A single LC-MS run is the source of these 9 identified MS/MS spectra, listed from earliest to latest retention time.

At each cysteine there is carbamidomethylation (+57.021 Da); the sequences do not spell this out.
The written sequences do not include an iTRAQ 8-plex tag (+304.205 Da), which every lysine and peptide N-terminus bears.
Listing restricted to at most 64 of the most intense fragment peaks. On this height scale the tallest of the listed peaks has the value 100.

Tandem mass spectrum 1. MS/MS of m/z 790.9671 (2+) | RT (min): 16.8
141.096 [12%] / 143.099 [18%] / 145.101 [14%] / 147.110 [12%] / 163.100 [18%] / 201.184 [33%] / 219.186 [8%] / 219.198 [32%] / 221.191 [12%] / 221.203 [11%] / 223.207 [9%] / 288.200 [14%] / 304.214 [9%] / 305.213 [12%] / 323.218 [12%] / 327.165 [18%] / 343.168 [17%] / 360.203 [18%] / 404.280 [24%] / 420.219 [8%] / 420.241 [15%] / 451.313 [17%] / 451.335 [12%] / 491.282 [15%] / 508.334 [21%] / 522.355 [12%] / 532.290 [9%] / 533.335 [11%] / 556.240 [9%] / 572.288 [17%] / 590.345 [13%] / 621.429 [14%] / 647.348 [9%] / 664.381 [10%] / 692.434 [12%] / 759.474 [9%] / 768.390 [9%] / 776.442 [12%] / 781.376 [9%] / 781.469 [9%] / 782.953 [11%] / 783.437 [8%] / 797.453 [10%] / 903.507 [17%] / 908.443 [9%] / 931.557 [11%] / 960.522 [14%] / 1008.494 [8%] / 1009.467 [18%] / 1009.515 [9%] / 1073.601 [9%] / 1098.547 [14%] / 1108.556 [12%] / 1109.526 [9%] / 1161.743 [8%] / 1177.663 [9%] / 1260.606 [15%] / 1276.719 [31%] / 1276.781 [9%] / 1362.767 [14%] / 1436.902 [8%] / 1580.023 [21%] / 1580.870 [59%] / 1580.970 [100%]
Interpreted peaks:
m/z 451.31: y1
m/z 508.33: y2
m/z 621.43: y3
m/z 1177.66: y8
m/z 404.28: b1
m/z 960.52: b6
m/z 1073.60: b7
Rank 1: VEDQIALGK
Conf.: very likely
Close rivals: nothing close
PTMs: only the fixed ones | Elemental formula: C56[13C]14H121N17[15N]2O21 | Mass error: -12.5 ppm | Neutral mass: 1579.920 Da

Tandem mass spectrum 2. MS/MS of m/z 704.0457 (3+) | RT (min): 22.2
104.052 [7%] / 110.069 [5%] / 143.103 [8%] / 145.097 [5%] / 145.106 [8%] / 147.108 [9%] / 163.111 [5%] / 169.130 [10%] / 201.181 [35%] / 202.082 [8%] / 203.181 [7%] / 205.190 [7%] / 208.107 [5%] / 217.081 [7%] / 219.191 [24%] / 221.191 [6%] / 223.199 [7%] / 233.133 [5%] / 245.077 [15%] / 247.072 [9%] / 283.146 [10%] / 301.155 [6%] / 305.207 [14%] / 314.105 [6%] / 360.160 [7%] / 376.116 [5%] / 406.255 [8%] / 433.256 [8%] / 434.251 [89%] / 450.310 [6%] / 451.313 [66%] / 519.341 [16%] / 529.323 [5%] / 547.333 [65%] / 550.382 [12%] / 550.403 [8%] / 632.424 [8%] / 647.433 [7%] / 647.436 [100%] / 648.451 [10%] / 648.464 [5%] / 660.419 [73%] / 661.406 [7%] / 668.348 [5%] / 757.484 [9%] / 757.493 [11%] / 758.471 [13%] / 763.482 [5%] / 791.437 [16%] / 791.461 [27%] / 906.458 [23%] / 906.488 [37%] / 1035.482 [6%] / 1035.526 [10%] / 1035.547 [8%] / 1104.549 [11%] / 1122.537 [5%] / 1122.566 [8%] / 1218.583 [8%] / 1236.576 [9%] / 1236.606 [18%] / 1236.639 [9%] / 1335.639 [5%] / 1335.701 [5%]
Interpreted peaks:
m/z 451.31: y1
m/z 550.38: y2
m/z 647.44: y3
m/z 434.25: b1
m/z 547.33: b2
m/z 660.42: b3
m/z 791.46: b4
m/z 906.49: b5
m/z 1035.53: b6
m/z 1122.57: b7
m/z 1236.61: b8
m/z 757.48: y4-H2O
m/z 758.47: y4-NH3
m/z 529.32: b2-H2O
m/z 1104.55: b7-H2O
m/z 1218.58: b8-H2O
m/z 406.26: a1
m/z 519.34: a2
m/z 632.42: a3
m/z 202.08: int(SN)
m/z 217.08: int(ES)
m/z 245.08: int(DE)
m/z 247.07: int(MD)
m/z 376.12: int(MDE)
m/z 104.05: imm(M)
Rank 1: EILMDESNVQPVK
Conf.: near certain
Close rivals: nothing close
PTMs: only the fixed ones | Elemental formula: C78[13C]14H156N22[15N]2O29S | Mass error: -21.2 ppm | Neutral mass: 2109.115 Da

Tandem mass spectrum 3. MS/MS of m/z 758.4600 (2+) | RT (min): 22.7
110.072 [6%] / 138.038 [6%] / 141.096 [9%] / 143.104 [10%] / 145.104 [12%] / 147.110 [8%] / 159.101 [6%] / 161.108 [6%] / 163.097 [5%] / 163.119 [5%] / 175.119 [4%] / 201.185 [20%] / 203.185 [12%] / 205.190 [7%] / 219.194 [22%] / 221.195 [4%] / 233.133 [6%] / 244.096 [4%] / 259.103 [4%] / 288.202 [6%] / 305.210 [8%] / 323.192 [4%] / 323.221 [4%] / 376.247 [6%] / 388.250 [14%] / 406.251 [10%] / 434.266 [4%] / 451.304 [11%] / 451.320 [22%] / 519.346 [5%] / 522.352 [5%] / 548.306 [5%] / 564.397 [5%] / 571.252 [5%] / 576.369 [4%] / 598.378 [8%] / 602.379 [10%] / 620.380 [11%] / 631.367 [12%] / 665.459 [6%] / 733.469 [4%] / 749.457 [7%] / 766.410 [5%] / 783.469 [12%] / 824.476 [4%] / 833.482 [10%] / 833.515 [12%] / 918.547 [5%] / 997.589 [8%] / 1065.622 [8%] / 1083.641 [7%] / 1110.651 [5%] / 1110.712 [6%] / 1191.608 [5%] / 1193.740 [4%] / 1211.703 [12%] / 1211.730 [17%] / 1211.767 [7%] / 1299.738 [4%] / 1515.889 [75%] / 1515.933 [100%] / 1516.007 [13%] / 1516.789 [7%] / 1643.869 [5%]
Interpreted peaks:
m/z 451.32: y1
m/z 598.38: y2
m/z 783.47: y4
m/z 997.59: y6
m/z 406.25: b1
m/z 519.35: b2
m/z 620.38: b3
m/z 733.47: b4
m/z 918.55: b6
m/z 1065.62: b7
m/z 602.38: b3-H2O
m/z 749.46: precursor-H2O++
m/z 1515.93: precursor
m/z 305.21: tag ion
Rank 1: TLTIGQFK
Conf.: very likely
Close rivals: nothing close
PTMs: only the fixed ones | Elemental formula: C56[13C]14H118N16[15N]2O18 | Mass error: -15.0 ppm | Neutral mass: 1514.905 Da

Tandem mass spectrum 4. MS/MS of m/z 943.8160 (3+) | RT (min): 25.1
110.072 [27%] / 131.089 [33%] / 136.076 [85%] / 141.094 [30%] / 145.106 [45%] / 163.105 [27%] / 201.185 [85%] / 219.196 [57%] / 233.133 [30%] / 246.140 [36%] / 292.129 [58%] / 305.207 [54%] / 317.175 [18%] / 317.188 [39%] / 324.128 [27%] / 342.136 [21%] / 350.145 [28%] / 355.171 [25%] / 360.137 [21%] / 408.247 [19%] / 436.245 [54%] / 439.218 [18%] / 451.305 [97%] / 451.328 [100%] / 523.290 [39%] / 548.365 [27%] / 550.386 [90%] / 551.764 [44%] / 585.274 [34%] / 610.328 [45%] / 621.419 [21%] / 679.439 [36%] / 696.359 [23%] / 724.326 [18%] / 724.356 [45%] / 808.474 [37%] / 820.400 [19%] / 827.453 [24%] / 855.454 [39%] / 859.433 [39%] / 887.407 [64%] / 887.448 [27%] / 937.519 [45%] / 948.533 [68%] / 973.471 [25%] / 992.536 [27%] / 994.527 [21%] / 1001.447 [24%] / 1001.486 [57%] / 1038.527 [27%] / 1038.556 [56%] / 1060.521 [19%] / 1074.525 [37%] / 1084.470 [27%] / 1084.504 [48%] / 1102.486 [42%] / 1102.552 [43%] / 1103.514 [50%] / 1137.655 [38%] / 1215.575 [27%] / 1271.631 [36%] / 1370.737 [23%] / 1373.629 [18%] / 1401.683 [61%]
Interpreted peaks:
m/z 550.39: y2
m/z 679.44: y3
m/z 808.47: y4
m/z 937.52: y5
m/z 1038.56: y6
m/z 436.25: b1
m/z 523.29: b2
m/z 610.33: b3
m/z 724.36: b4
m/z 887.41: b5
m/z 1001.45: b6
m/z 1215.58: b8
m/z 1401.68: b10
m/z 855.45: y12-H2O++
m/z 1084.50: b7-H2O
m/z 696.36: a4
m/z 973.47: a6
m/z 360.14: int(TEE)
m/z 136.08: imm(Y)
Rank 1: MSSNYNTIGEYQVTEEEVK
Conf.: near certain
Close rivals: nothing close
PTMs: only the fixed ones | Elemental formula: C108[13C]14H193N29[15N]2O43S | Mass error: +9.3 ppm | Protein: Bet v I/Major latex protein domain-containing protein (Ahy_A01g001024, A0A445ELV4) | Neutral mass: 2828.426 Da

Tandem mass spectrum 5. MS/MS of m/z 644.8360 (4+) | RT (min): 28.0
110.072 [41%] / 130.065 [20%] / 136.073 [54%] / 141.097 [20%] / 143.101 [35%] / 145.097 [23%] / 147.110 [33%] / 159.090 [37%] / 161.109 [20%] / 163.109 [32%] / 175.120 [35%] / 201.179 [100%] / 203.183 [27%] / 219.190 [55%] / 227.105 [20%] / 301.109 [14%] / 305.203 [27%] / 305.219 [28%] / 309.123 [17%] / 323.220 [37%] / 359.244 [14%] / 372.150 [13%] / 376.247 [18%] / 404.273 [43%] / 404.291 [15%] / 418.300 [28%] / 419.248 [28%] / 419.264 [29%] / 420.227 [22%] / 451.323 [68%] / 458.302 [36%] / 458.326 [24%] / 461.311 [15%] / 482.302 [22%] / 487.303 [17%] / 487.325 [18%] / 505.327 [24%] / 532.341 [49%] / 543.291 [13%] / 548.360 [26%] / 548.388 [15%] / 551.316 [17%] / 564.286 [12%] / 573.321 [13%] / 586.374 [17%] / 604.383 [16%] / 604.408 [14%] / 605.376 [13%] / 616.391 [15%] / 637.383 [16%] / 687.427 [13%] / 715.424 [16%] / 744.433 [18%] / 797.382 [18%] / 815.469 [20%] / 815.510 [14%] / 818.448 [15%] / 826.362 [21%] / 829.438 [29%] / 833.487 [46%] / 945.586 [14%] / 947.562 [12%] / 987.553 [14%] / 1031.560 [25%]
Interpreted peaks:
m/z 175.12: y1
m/z 359.24: y3
m/z 458.30: y4
m/z 715.42: y7
m/z 829.44: y8
m/z 1031.56: y10
m/z 404.29: b1
m/z 505.33: b2
m/z 604.41: b3
m/z 833.49: b5
m/z 543.29: y11-NH3++
m/z 487.33: b2-H2O
m/z 687.43: b4-H2O
m/z 815.51: b5-H2O
Rank 1: VTVTQLAAAGNSGATTNAADVALR
Conf.: very likely
Close rivals: nothing close
PTMs: only the fixed ones | Elemental formula: C101[13C]7H186N33[15N]O38 | Mass error: -28.1 ppm | Neutral mass: 2575.315 Da

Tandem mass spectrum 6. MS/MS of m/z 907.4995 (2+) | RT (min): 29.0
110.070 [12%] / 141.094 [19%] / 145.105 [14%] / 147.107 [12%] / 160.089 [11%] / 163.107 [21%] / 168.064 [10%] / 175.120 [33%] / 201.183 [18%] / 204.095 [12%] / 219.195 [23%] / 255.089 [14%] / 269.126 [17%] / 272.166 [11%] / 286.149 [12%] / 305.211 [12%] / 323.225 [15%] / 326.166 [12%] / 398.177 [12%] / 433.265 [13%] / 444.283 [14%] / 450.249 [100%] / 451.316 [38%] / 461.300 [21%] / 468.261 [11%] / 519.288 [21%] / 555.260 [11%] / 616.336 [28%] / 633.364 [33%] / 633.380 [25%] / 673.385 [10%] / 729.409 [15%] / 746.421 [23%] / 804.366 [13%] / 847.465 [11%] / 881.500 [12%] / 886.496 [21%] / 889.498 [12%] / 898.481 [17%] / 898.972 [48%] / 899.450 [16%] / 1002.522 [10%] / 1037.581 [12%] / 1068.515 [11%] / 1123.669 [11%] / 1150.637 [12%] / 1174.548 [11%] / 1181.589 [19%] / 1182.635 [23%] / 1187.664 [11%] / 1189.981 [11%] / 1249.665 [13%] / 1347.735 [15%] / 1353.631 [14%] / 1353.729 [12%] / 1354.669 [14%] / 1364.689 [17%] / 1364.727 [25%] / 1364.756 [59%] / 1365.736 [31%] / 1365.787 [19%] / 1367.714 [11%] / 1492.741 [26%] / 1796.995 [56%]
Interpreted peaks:
m/z 175.12: y1
m/z 450.25: y3
m/z 633.36: b3
m/z 1037.58: b6
m/z 519.29: b6++
m/z 1150.64: b7
m/z 1364.76: b9
m/z 286.15: y2-NH3
m/z 616.34: b3-NH3
m/z 729.41: b4-NH3
m/z 1347.74: b9-NH3
m/z 898.48: precursor-H2O++
m/z 898.97: precursor-NH3++
Rank 1: RGDLYQLVDFQR
Conf.: very likely
Close rivals: nothing close
PTMs: only the fixed ones | Elemental formula: C74[13C]7H128N23[15N]O23 | Mass error: +3.0 ppm | Protein: CN hydrolase domain-containing protein (Ahy_A10g047315, A0A445B273) | Neutral mass: 1812.984 Da

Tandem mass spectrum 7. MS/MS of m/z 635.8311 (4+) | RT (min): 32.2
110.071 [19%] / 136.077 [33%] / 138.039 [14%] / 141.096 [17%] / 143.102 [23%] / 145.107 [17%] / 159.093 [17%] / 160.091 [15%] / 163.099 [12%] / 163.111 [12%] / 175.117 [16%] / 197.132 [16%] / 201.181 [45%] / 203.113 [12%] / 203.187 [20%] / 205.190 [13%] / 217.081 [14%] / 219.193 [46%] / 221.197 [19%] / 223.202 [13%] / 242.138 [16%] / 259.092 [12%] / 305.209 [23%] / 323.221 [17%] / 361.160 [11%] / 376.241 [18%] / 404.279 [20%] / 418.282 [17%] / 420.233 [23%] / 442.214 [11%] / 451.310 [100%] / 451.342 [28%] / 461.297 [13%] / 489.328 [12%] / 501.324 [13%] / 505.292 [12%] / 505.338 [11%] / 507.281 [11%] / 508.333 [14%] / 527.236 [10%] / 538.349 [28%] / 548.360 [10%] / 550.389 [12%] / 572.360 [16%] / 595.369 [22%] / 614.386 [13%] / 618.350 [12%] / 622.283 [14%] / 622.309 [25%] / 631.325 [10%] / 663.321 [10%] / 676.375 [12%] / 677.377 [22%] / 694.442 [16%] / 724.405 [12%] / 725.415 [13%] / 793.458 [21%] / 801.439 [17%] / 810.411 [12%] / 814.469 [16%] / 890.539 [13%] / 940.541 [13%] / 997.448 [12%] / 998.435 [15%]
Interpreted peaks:
m/z 451.31: y1
m/z 538.35: y2
m/z 814.47: y4
m/z 420.23: b1
m/z 507.28: b2
m/z 622.31: b3
m/z 998.44: b6
m/z 631.33: precursor-H2O++++
Rank 1: DSDFNDAVESQLTFESK
Conf.: very likely
Close rivals: nothing close
PTMs: only the fixed ones | Elemental formula: C96[13C]14H170N26[15N]2O40 | Mass error: +16.3 ppm | Neutral mass: 2539.295 Da

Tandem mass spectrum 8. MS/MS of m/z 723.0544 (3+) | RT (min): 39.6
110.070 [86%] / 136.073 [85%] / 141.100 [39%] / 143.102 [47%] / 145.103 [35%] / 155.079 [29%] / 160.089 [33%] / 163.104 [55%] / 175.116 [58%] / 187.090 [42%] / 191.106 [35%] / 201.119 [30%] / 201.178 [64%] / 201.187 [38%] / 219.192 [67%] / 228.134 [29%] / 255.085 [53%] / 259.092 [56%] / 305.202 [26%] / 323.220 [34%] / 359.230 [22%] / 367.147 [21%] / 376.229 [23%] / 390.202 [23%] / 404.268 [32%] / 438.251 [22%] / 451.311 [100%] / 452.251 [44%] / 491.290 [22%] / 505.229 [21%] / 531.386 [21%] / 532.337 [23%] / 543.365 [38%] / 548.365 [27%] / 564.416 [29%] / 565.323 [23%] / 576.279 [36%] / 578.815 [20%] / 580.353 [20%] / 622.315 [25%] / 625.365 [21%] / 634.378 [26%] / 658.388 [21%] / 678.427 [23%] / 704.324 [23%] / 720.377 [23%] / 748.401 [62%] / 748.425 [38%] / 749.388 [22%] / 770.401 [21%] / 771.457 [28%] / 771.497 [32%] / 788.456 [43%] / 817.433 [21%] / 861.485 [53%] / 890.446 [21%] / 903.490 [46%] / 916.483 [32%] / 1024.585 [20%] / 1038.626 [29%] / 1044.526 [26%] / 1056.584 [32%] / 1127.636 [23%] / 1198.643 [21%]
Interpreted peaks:
m/z 175.12: y1
m/z 390.20: y4
m/z 505.23: y5
m/z 576.28: y6
m/z 704.32: y7
m/z 916.48: y9
m/z 1044.53: y10
m/z 748.40: b4
m/z 861.49: b5
m/z 187.09: y4-NH3++
m/z 136.07: imm(Y)
Rank 1: SQIDIYVQVLQADGGTR
Conf.: near certain
Close rivals: nothing close
PTMs: only the fixed ones | Elemental formula: C87[13C]7H155N26[15N]O31 | Mass error: -8.0 ppm | Neutral mass: 2166.141 Da

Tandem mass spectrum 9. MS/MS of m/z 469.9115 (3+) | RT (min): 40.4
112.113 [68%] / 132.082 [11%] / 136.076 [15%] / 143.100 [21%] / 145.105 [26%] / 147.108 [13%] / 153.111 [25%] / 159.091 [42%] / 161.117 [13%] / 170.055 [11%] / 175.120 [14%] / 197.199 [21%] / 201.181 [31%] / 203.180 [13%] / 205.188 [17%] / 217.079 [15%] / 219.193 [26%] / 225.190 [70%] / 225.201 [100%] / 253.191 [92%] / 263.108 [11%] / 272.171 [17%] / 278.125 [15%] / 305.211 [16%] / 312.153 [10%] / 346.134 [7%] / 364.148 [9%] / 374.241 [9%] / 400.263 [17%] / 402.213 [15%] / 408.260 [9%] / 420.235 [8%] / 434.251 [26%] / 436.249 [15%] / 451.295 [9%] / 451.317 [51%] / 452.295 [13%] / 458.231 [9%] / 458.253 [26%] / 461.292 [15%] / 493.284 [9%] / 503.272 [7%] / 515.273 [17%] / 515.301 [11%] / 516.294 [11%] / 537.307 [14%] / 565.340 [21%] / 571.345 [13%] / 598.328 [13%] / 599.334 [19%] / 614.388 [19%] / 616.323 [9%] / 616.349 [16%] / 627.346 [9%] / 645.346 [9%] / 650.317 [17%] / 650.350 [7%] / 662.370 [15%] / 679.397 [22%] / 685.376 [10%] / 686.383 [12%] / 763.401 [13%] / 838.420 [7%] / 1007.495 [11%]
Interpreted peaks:
m/z 175.12: y1
m/z 272.17: y2
m/z 458.25: y3
m/z 571.35: y4
m/z 685.38: y5
m/z 436.25: b1
m/z 537.31: b2
m/z 408.26: a1
m/z 159.09: imm(W)
Rank 1: MTWNLWPR
Conf.: very likely
Close rivals: nothing close
PTMs: only the fixed ones | Elemental formula: C59[13C]7H98N17[15N]O14S | Mass error: -21.9 ppm | Protein: Protein transport protein SEC23 (Ahy_B03g061792, A0A444ZRY2) | Neutral mass: 1406.713 Da

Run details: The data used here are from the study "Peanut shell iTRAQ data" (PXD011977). The sample is from Arachis hypogaea. The sample: run type: fraction series; material: shell; extract: high-pH reversed-phase peptide fraction; itraq channels: mixed treatment conditions. Proteolysis was carried out with trypsin. Mass spectrometer used: TripleTOF 5600.